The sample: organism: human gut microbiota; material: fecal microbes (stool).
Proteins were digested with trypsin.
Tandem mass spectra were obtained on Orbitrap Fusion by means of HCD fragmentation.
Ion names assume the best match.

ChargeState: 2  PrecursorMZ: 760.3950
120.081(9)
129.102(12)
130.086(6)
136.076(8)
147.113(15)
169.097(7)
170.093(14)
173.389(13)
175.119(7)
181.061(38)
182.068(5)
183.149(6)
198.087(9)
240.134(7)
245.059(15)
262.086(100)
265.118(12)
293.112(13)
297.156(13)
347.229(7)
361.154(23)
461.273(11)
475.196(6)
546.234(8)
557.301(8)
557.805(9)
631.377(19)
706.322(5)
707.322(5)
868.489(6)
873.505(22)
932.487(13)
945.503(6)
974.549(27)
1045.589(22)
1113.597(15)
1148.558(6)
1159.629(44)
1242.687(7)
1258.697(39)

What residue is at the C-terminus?
Lysine, symbol K.

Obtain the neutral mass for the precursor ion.
Evaluating 2 × (m/z − 1.00728) gives 1518.775 Da.

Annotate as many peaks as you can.
mz,ion
147.113,y1
347.229,y3
461.273,y4
631.377,y6
873.505,y8
974.549,y9
1045.589,y10
1159.629,y11
1258.697,y12
262.086,b2
361.154,b3
475.196,b4
546.234,b5
129.102,y1-H2O
130.086,y1-NH3
198.087,b2-CH4SO
245.059,b2-NH3
297.156,b3-CH4SO

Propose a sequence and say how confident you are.
NM[Oxidation]VNATIEGLNSLK, 99%